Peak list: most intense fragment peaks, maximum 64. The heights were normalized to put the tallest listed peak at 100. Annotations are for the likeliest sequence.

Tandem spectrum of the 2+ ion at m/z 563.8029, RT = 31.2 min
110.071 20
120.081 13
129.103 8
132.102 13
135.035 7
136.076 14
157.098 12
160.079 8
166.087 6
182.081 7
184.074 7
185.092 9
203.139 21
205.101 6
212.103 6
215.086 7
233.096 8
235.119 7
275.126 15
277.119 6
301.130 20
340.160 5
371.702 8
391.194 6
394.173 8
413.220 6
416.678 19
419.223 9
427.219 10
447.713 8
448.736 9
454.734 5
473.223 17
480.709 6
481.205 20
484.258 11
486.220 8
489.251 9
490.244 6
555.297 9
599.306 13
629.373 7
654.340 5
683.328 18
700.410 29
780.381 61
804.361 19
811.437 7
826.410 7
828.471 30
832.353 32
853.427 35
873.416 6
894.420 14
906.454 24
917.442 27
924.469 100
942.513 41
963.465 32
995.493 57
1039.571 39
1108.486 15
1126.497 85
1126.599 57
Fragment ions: 132.102 is y1 | 203.139 is y2 | 629.373 is y6 | 700.410 is y7 | 828.471 is y8 | 942.513 is y9 | 1039.571 is y10 | 185.092 is b2 | 853.427 is b8 | 427.219 is b8++ | 924.469 is b9 | 811.437 is y8-NH3 | 481.205 is b5-NH3 | 906.454 is b9-H2O | 489.251 is b10-H2O++ | 157.098 is a2 | 1126.599 is p | 212.103 is internal PN | 340.160 is internal PNQ
Proposed peptide: SPNQARAQAAL, 99%
Mods: none
Theoretical neutral mass: 1125.5891 Da
Intensity explained: 41%
Backbone bonds with an ion: 8 of 10
Protein match: Polypyrimidine tract-binding protein 1 (PTBP1, P26599)
Residues: 141-151
Protein's organism: Homo sapiens
Observed mass: 1125.591 Da
Residues whose order the peaks leave open: R6-Q8

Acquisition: The sample material stems from Homo sapiens. Measurement was carried out with no protease digestion. Instrument of acquisition: Orbitrap Ascend.